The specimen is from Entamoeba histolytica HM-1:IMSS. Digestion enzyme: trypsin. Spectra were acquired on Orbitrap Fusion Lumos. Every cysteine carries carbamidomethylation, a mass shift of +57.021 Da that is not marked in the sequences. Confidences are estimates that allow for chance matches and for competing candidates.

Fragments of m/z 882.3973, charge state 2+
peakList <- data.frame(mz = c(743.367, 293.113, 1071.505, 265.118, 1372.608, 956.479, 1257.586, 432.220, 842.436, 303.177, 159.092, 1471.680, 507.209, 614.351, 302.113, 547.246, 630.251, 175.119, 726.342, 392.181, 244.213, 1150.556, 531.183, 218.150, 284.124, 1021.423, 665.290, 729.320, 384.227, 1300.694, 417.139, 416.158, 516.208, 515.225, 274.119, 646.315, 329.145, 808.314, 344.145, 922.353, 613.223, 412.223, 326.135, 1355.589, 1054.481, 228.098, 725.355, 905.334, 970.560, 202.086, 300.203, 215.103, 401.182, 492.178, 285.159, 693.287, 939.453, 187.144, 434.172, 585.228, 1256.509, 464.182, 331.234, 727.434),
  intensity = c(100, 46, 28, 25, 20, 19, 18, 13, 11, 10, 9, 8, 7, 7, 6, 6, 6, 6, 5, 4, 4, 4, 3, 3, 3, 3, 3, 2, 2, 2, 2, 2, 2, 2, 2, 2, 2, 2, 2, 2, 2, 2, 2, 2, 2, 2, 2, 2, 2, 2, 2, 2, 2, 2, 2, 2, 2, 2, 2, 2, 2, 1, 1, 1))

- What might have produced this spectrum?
  YEVDWDNVPVDEQR
Reliability: 99%

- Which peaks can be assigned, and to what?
  - 743.367: y6
- 293.113: b2
- 1071.505: y9
- 265.118: a2
- 1372.608: y11
- 956.479: y8
- 1257.586: y10
- 432.220: y3
- 842.436: y7
- 303.177: y2
- 159.092: imm(W)
- 1471.680: y12
- 507.209: b4
- 302.113: int DW
- 547.246: y4
- 175.119: y1
- 726.342: y6-NH3
- 392.181: b3
- 531.183: int DWDN
- 1021.423: b8
- 665.290: a5
- 417.139: int DWD
- 416.158: int WDN
- 516.208: int VDWD
- 515.225: int WDNV
- 274.119: int DW-CO
- 646.315: y5
- 329.145: int DNV
- 808.314: b6
- 344.145: int EVD
- 922.353: b7
- 326.135: int EVD-H2O
- 1355.589: y11-NH3
- 1054.481: y9-NH3
- 725.355: y6-H2O
- 905.334: b7-NH3
- 215.103: int VD
- 401.182: int VDW
- 693.287: b5
- 939.453: y8-NH3

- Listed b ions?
  b2, b3, b4, b5, b6, b7 and b8.